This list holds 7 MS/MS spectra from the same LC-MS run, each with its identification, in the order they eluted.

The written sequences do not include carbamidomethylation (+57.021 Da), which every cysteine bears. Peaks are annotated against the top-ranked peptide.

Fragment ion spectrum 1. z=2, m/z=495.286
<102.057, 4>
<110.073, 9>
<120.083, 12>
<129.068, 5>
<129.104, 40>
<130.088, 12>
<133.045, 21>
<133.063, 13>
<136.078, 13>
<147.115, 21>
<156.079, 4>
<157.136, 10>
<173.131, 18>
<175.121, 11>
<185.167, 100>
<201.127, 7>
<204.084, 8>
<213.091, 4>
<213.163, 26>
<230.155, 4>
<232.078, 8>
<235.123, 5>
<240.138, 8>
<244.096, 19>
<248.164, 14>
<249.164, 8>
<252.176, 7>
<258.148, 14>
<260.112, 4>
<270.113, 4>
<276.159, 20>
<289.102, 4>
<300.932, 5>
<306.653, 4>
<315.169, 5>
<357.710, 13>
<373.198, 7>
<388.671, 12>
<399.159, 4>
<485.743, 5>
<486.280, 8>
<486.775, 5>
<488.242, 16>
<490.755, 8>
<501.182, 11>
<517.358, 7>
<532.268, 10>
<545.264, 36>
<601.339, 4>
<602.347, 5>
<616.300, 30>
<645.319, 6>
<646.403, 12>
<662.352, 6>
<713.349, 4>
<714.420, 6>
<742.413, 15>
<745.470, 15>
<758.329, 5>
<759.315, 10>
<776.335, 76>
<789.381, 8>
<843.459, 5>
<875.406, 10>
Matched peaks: 147.115 is y1, 248.164 is y2, 532.268 is b4, 315.169 is b5++, 742.413 is b6, 843.459 is b7, 129.104 is y1-H2O, 130.088 is y1-NH3, 230.155 is y2-H2O, 306.653 is b5-NH3++, 714.420 is a6, 486.280 is parent-H2O++, 486.775 is parent-NH3++, 120.083 is imm. F
Plausible peptides:
1) FNRNPITK, 90%
Order taken from the database: F1-N4

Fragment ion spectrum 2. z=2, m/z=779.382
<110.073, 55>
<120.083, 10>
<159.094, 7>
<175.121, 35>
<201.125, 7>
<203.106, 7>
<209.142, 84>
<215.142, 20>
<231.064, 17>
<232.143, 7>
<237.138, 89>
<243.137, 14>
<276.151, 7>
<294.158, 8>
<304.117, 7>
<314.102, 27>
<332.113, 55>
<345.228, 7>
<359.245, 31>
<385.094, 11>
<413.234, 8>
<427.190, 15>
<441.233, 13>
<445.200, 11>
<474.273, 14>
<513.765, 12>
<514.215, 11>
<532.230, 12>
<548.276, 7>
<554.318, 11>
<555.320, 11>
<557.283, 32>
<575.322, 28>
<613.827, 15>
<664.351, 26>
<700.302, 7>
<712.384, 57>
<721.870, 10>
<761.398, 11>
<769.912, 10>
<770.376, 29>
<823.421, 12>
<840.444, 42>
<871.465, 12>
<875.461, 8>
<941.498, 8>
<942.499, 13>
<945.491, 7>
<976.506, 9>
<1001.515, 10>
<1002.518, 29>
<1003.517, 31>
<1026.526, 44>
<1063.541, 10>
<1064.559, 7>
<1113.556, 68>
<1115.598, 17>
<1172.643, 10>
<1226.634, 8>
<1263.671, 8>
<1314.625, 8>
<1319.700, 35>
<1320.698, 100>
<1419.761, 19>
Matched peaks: 175.121 is y1, 359.245 is y3, 474.273 is y4, 575.322 is y5, 712.384 is y6, 840.444 is y7, 1026.526 is y8, 513.765 is y8++, 1113.556 is y9, 557.283 is y9++, 1226.634 is y10, 613.827 is y10++, 664.351 is y11++, 721.870 is y12++, 231.064 is b2, 332.113 is b3, 445.200 is b4, 532.230 is b5, 823.421 is y7-NH3, 548.276 is y9-H2O++, 314.102 is b3-H2O, 427.190 is b4-H2O, 700.302 is b6-H2O, 304.117 is a3, 770.376 is parent-H2O++, 201.125 is internal LS, 215.142 is internal TL, 110.073 is imm. H, 159.094 is imm. W
Plausible peptides:
1) DDTLSWQHTDAIR, 99%
Order taken from the database: A11-I12
Probably co-isolated: HVGFIGGQEGEVIGR [z=2] - 232.143 is y2, 237.138 is b2, 294.158 is b3, 345.228 is y3, 441.233 is b4, 554.318 is b5, 1001.515 is y10

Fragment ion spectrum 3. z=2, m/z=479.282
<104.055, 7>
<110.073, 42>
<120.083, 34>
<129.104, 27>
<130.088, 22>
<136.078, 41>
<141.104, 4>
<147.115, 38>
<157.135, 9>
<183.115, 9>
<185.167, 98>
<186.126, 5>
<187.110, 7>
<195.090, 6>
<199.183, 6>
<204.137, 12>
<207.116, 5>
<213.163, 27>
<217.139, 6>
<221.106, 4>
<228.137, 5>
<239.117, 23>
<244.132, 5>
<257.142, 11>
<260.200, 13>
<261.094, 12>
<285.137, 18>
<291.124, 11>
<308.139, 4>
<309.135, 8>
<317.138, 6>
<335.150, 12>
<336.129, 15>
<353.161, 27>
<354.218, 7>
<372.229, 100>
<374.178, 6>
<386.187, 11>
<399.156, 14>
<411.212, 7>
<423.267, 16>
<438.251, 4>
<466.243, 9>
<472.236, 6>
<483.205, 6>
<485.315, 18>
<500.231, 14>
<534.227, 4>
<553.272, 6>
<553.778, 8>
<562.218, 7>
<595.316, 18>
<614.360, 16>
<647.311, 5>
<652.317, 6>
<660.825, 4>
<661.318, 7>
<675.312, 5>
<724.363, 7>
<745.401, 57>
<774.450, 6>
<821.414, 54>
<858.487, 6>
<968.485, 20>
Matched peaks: 147.115 is y1, 204.137 is y2, 372.229 is y4, 485.315 is y5, 614.360 is y6, 745.401 is y7, 858.487 is y8, 213.163 is b2, 129.104 is y1-H2O, 130.088 is y1-NH3, 186.126 is y2-H2O, 187.110 is y2-NH3, 354.218 is y4-H2O, 185.167 is a2, 374.178 is internal IME, 104.055 is imm. M
Plausible peptides:
1) VIMEIPAGK, 99%
Order taken from the database: P6-A7
Probably co-isolated: INTHFPEGDYLK [z=3] - 228.137 is b2, 260.200 is y2, 423.267 is y3, 595.316 is y5, 724.363 is y6, 821.414 is y7, 968.485 is y8

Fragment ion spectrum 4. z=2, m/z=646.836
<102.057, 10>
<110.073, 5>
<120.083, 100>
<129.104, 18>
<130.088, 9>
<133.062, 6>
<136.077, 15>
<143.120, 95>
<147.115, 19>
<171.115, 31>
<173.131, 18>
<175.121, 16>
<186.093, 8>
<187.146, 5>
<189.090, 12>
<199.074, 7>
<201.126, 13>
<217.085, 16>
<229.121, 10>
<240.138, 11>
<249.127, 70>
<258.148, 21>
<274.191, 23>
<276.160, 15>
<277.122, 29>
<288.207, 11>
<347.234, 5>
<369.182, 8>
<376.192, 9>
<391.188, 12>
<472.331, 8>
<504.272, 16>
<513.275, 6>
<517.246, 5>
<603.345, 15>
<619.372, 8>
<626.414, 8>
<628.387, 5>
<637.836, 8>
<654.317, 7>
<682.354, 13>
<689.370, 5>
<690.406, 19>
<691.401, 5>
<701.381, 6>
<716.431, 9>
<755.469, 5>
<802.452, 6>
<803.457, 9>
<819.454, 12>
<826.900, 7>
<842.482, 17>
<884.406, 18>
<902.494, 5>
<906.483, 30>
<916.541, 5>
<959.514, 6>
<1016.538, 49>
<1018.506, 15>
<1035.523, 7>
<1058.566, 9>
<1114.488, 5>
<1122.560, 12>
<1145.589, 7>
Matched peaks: 147.115 is y1, 276.160 is y2, 391.188 is y3, 504.272 is y4, 603.345 is y5, 716.431 is y6, 902.494 is y8, 959.514 is y9, 1016.538 is y10, 1145.589 is y11, 277.122 is b2, 129.104 is y1-H2O, 130.088 is y1-NH3, 258.148 is y2-H2O, 249.127 is a2, 102.057 is imm. E, 120.083 is imm. F
Plausible peptides:
1) FEGGGEIVLDEK, 90%
Order taken from the database: G5-E6

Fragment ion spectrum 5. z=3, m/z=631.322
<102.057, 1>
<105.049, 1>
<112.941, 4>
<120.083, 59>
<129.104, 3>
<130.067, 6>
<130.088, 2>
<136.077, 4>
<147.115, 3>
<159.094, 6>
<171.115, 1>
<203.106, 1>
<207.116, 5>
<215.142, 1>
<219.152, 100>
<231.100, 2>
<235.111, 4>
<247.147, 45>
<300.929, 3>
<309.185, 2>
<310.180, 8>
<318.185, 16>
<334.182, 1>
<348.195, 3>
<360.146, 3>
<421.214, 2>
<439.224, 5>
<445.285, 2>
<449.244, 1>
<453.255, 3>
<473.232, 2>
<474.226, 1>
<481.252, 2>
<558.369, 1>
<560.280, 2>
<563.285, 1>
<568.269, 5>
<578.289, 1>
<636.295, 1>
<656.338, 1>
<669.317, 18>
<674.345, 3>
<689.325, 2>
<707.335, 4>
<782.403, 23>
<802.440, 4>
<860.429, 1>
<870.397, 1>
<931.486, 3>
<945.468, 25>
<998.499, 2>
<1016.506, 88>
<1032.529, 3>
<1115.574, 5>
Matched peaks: 147.115 is y1, 445.285 is y4, 558.369 is y5, 802.440 is y7, 931.486 is y8, 1032.529 is y9, 474.226 is b4, 674.345 is b6, 860.429 is b7, 129.104 is y1-H2O, 130.088 is y1-NH3, 656.338 is b6-H2O, 102.057 is imm. E, 159.094 is imm. W
Plausible peptides:
1) TDKETVWTEDEINAIK, 90%
Order taken from the database: T1-E4, T5-V6, D10-E11, N13-I15
Probably co-isolated: FVAYLTEEYK [z=2] - 247.147 is b2, 310.180 is y2, 318.185 is b3, 439.224 is y3, 481.252 is b4, 568.269 is y4, 669.317 is y5, 782.403 is y6, 945.468 is y7, 1016.506 is y8, 1115.574 is y9

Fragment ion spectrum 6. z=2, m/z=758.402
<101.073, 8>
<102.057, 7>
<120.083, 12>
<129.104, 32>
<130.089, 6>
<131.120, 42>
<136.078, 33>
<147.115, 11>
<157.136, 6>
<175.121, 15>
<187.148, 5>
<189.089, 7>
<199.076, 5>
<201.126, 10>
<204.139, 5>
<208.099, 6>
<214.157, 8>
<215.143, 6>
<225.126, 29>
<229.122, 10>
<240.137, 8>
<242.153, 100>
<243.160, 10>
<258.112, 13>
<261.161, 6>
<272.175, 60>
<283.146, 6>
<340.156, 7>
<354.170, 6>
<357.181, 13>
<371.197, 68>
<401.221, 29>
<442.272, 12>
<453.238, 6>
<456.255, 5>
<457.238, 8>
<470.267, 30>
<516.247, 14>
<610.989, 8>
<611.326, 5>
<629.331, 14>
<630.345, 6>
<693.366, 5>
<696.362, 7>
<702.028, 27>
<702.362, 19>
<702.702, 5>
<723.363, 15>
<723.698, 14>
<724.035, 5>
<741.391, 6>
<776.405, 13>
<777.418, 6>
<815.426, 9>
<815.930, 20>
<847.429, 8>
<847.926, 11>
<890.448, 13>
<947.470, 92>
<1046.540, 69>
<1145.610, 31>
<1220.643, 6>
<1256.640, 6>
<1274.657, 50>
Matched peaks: 175.121 is y1, 272.175 is y2, 401.221 is y3, 516.247 is y4, 629.331 is y5, 776.405 is y6, 890.448 is y7, 947.470 is y8, 1046.540 is y9, 1145.610 is y10, 1274.657 is y11, 242.153 is b2, 371.197 is b3, 470.267 is b4, 611.326 is y5-H2O, 1256.640 is y11-H2O, 225.126 is b2-NH3, 354.170 is b3-NH3, 453.238 is b4-NH3, 214.157 is a2, 442.272 is a4, 201.126 is internal EV-CO, 229.122 is internal EV, 258.112 is internal QE, 261.161 is internal FI, 357.181 is internal QEV, 456.255 is internal QEVV, 101.073 is imm. Q, 102.057 is imm. E, 120.083 is imm. F
Plausible peptides:
1) LQEVVGNFIDEPR, 99%
Order taken from the database: L1-Q2

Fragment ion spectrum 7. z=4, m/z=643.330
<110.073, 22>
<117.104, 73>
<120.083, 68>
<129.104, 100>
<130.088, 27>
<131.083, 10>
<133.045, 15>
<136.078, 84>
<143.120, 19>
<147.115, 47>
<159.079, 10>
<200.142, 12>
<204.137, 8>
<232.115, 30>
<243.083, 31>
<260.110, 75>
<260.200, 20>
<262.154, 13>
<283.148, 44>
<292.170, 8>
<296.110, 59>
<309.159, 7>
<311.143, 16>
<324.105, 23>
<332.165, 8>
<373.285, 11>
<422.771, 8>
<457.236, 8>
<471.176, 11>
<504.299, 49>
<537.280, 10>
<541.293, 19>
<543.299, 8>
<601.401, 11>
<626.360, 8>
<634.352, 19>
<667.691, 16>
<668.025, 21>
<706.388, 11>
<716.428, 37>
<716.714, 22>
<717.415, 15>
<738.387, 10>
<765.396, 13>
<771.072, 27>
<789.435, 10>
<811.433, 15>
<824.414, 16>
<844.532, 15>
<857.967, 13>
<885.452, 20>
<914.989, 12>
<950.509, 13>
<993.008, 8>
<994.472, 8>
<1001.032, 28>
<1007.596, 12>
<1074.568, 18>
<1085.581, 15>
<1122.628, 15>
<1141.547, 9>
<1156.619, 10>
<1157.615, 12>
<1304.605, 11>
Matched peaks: 147.115 is y1, 260.200 is y2, 373.285 is y3, 601.401 is y5, 716.428 is y6, 844.532 is y7, 422.771 is y7++, 1007.596 is y8, 504.299 is y8++, 1122.628 is y9, 789.435 is y13++, 857.967 is y14++, 914.989 is y15++, 950.509 is y16++, 1001.032 is y17++, 667.691 is y17+++, 1074.568 is y18++, 716.714 is y18+++, 771.072 is y19+++, 824.414 is y20+++, 260.110 is b2, 129.104 is y1-H2O, 130.088 is y1-NH3, 232.115 is a2, 283.148 is internal YF-CO, 292.170 is internal YK, 296.110 is internal CY-CO, 311.143 is internal YF, 324.105 is internal CY, 457.236 is internal DVEL, 471.176 is internal CYF, 110.073 is imm. H, 120.083 is imm. F, 133.045 is imm. C(cam), 136.078 is imm. Y, 668.025 is y17+++ isotope
Plausible peptides:
1) VCYFTANHIDNIDYKDVELLK, 99%
Order taken from the database: I9-I12, V17-E18

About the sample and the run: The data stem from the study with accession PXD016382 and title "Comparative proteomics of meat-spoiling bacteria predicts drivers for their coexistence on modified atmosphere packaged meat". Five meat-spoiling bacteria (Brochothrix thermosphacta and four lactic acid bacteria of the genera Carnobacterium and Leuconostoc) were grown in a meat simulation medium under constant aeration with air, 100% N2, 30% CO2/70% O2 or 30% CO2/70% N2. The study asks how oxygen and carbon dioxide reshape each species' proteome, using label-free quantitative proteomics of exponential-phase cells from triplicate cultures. The sample: material: bacterial cells; medium: meat simulation medium; time: exponential growth phase. For digestion, trypsin was used. MS/MS on Q Exactive HF-X, fragmentation by HCD.